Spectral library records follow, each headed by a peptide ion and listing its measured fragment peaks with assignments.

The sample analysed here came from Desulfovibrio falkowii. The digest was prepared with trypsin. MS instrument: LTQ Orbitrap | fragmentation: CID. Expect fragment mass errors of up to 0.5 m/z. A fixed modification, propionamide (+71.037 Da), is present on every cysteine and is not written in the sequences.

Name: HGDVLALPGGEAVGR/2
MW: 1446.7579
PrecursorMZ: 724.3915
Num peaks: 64
291.95 5 b3-H2O
310.43 16
381.34 9
408.87 8 b4
409.56 13
410.43 5
475.42 5
497.59 5
499.08 8
522.03 17 b5
541.10 6
565.40 10
572.28 8
593.05 24 b6
616.54 7
650.90 10
655.15 8
655.99 10 y14^2
661.82 7
662.46 6
678.55 19
681.21 22
686.40 6
688.89 21
694.49 11
702.39 15
706.09 100 b7
706.89 70
707.82 13
712.88 14
715.43 24 precursor-H2O^2
716.44 7
740.73 13
741.47 14
742.47 81 y8
743.60 31 y8 iso1
757.56 10
759.12 9
761.20 8
762.88 6
815.06 7
817.49 14
831.23 16
854.20 9
855.32 19 y9
926.10 14
926.73 15
946.34 24
955.55 12
972.15 7
973.13 10
1039.56 20 y11
1045.42 22
1046.49 20
1100.30 6
1101.47 27
1138.73 7 y12
1146.66 5
1172.51 6
1200.37 27
1247.60 9
1253.22 11
1310.13 7
1310.83 8 y14
How sure: good, 90%

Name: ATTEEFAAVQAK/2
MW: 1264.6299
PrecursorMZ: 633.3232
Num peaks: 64
329.31 6
346.15 11 y3
376.16 7
402.91 11 b4
416.18 7
428.26 4
443.83 10
445.14 9 y4
483.30 5
500.86 6
516.23 9 y5
532.21 13 b5
538.35 21 y10-H2O^2
546.60 8
547.43 24 y10^2
550.21 4
552.63 5
559.19 8
561.91 7
572.43 8
584.05 5
586.90 27
588.24 10
590.22 6
598.08 7
602.20 5
604.13 5
605.79 11
609.70 6
615.16 100
616.29 10
617.58 8
618.92 7
622.01 5
623.40 12
624.39 21 precursor-H2O^2
625.22 8
650.84 6
652.89 4
664.84 5
665.69 7
669.38 10
681.76 5
706.73 4
734.35 27 y7
735.16 4 y7 iso1
739.48 5
750.35 15 b7
787.63 5
803.10 4
810.97 4
820.90 31
858.29 8
863.44 12 y8
876.40 5
902.15 12
919.96 33
921.00 6
926.26 6
992.48 6 y9
1019.64 4
1048.33 15 b10
1092.98 9
1119.28 4 b11
How sure: firm, 99%

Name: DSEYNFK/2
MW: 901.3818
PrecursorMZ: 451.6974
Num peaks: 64
174.89 9 a2
184.19 5
202.82 22 b2
225.89 7
232.72 4
250.24 3
257.63 4
261.03 4
268.85 5
313.85 16 b3-H2O
331.73 10 b3
342.42 5
359.70 5
361.60 14
364.19 3
371.79 4
376.53 5
377.87 3
386.94 8
389.13 7
394.35 5
394.97 3
398.87 3
405.58 8
406.62 8
407.89 16 y3
408.73 6 y3 iso1
423.78 9
425.14 5
430.85 4
432.40 11
433.51 29
434.36 17
436.04 5
439.47 7
440.50 5
441.98 22
442.75 100 precursor-H2O^2
443.55 7
469.56 4
470.83 5
471.81 4
483.99 3
488.40 6
501.77 6
502.82 6
538.11 6
544.78 4
545.71 39
546.53 9
560.92 5
563.66 6
564.50 6
570.54 9
571.33 70 y4
590.13 8
591.66 4
609.21 4
611.66 4
632.41 4
700.17 67 y5
711.01 3
737.82 3
756.37 6
How sure: firm, 99%

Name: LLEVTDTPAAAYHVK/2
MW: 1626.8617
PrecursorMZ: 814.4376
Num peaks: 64
454.39 13
490.25 15
511.07 14
599.55 16
617.15 11 y5
652.91 19
666.17 17
670.80 11
700.91 37
728.54 14
743.28 13
745.43 19
753.48 21
767.17 14
770.26 11
772.35 16 b7
785.80 24
787.20 18
795.06 13
796.61 12
798.89 17
802.32 16
804.19 11
805.30 34 precursor-H2O^2
806.27 15
816.88 21
818.61 22
819.70 35
822.51 13
831.98 27
832.98 47
834.25 42
835.38 34
840.39 19
851.94 16
852.55 30
856.18 89 y8
856.86 14
862.26 14
869.03 16
871.76 13
903.25 16
912.29 16
915.96 29
927.97 14
939.49 22 y9-H2O
957.56 39 y9
997.46 12
1011.35 31 b10
1072.23 12
1073.03 11
1078.78 15
1082.48 12 b11
1096.34 11
1155.39 14
1173.52 100 y11
1227.50 17 b12-H2O
1245.64 14 b12
1272.72 46 y12
1299.94 10
1382.61 41 b13
1401.88 25 y13
1463.80 12 b14-H2O
1483.07 12
How sure: firm, 99%